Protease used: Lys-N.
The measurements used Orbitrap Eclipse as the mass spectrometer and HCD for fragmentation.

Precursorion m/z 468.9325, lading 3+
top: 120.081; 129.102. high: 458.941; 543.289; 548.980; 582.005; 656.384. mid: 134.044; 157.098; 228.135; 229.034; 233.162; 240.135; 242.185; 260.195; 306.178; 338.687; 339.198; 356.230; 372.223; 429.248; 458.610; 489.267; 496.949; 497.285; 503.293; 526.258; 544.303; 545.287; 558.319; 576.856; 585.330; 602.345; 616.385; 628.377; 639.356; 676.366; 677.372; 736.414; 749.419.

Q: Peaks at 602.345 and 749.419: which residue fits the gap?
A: A gap of 147.074 fits phenylalanine (F), residue mass 147.068.

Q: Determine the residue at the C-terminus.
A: Aspartate, D.

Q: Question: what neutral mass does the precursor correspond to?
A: In daltons, 1403.776, from (m/z − 1.00728) × 3.

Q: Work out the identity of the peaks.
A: immonium F = 120.081, int. GV-CO = 129.102, y1 = 134.044, int. GV = 157.098, int. NI = 228.135, int. IK = 242.185, int. IKN = 356.230, b4 = 372.223, b5 = 429.248, y4 = 489.267, b6-NH3 = 526.258, b6 = 543.289, y10-NH3²⁺ = 558.319, y5-NH3 = 585.330, y5 = 602.345, a7 = 628.377, b7-NH3 = 639.356, b7 = 656.384, y6 = 749.419

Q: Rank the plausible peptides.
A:
1. KSGVGNIFIKNLD [secure, 99%]